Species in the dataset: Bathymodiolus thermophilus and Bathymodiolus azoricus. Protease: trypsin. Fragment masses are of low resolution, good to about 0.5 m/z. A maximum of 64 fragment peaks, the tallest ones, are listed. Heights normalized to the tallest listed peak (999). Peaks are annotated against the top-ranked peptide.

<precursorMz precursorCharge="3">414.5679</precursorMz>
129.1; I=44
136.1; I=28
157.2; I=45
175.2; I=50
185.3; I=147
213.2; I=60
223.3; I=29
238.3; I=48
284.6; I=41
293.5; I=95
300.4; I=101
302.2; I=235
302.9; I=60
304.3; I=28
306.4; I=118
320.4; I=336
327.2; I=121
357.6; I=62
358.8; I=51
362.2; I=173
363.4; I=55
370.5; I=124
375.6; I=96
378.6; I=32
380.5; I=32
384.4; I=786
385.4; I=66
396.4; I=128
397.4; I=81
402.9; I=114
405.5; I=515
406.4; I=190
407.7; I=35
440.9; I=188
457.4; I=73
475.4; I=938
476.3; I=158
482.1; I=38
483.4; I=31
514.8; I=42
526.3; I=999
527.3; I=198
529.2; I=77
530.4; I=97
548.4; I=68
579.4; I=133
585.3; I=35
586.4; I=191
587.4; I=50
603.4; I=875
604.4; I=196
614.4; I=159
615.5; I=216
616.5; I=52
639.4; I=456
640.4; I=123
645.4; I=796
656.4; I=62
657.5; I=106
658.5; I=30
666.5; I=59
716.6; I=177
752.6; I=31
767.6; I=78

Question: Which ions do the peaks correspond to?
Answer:
129.1 y1-H2O
136.1 imm. Y
302.2 y5^2
320.4 b5^2
358.8 y6^2
362.2 y3
363.4 y3 13C
384.4 b6^2
440.9 b7^2
475.4 y4
476.3 y4 13C
526.3 b4
527.3 b4 13C
585.3 y5-H2O
586.4 y5-NH3
587.4 y5-NH3 13C
603.4 y5
604.4 y5 13C
639.4 b5
640.4 b5 13C
716.6 y6
767.6 b6

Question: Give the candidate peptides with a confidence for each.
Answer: KFSYIQLNTK, 0.99

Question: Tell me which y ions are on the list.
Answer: y3, y4, y5 and y6.

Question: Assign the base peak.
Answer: mz=526.3; ion=b4; description=the first 4 residues (KFSY), charge 1+